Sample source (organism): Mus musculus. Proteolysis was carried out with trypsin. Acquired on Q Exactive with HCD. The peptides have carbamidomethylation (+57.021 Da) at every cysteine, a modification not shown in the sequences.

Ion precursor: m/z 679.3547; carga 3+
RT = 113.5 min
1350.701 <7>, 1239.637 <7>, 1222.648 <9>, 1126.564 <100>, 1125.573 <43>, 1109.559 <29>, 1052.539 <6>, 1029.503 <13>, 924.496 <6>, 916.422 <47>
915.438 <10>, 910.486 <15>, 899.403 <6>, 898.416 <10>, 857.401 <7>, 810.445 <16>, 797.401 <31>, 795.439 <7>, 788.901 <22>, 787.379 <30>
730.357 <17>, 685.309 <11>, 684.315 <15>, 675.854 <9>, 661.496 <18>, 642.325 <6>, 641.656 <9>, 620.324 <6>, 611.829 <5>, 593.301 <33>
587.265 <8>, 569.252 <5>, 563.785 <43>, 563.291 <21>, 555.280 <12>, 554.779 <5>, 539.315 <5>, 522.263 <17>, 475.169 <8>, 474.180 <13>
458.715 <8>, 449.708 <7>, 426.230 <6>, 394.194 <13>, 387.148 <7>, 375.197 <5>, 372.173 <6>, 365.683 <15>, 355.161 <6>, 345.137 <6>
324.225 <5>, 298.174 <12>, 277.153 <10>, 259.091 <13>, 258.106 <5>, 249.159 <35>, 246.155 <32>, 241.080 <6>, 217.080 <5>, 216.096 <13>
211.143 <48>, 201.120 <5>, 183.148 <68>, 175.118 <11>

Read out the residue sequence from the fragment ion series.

From precursor m/z 679.3547 and charge 3+, the neutral mass comes to 2035.042 Da.

y series, C-terminal residue first, counted from water plus a proton (19.018):
y1 175.118: +156.100 = R
y2 246.155: +71.037 = A
y3 375.197: +129.042 = E
y4 522.263: +147.066 = F
y5 593.301: +71.038 = A
y6 730.357: +137.056 = H
y7 787.379: +57.022 = G
y8 916.422: +129.043 = tentatively E
y9 1029.503: +113.081 = L/I
y10 1126.564: +97.061 = P
y11 1239.637: +113.073 = L/I
Remaining mass between the last y ion and MH+: 796.41 = a stretch that the mass alone does not identify

The b-ion series, read from the N-terminus, with a start of 1.007 (one proton):
b2 211.143: +210.136 = a gap consistent with L/I + P
b3 324.225: +113.082 = L/I
b5 539.315: +215.090 = a gap consistent with N + T, or Q + S
b7 797.401: +258.086 = tentatively E + E
b8 910.486: +113.085 = L/I

These singly charged ions give only part of the sequence: [210.136 Da]L[215.090 Da][258.086 Da]LPL[129.043 Da]GHAFEAR. Leu and Ile weigh the same, so both are written L.

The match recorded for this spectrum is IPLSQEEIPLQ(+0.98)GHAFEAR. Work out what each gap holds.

210.136 Da is IP, whose residues add up to 210.137.
215.090 Da is SQ, whose residues add up to 215.091.
258.086 Da is EE, whose residues add up to 258.085.
129.043 Da is Q(+0.98), whose residues add up to 129.043.
Whole peptide: calculated 2035.037 Da, measured 2035.042.

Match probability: 99%
Peak labels:
| m/z | ion |
|---|---|
| 175.118 | y_1+ |
| 183.148 | a_2+ |
| 201.120 | int. LS |
| 211.143 | b_2+ |
| 216.096 | int. SQ |
| 241.080 | int. EE-H2O |
| 246.155 | y_2+ |
| 258.106 | int. QE |
| 259.091 | int. EE |
| 298.174 | int. PLS |
| 324.225 | b_3+ |
| 345.137 | int. SQE |
| 365.683 | y_6++ |
| 372.173 | int. EEI |
| 375.197 | y_3+ |
| 387.148 | int. QEE |
| 394.194 | y_7++ |
| 426.230 | int. PLSQ |
| 449.708 | y_8-H2O++ |
| 458.715 | y_8++ |
| 474.180 | int. SQEE |
| 522.263 | y_4+ |
| 539.315 | b_5+ |
| 554.779 | y_10-H2O++ |
| 563.785 | y_10++ |
| 593.301 | y_5+ |
| 620.324 | y_11++ |
| 641.656 | y_17+++ |
| 684.315 | int. PLSQEE |
| 730.357 | y_6+ |
| 787.379 | y_7+ |
| 797.401 | b_7+ |
| 898.416 | y_8-H2O+ |
| 899.403 | y_8-NH3+ |
| 910.486 | b_8+ |
| 916.422 | y_8+ |
| 1029.503 | y_9+ |
| 1126.564 | y_10+ |
| 1239.637 | y_11+ |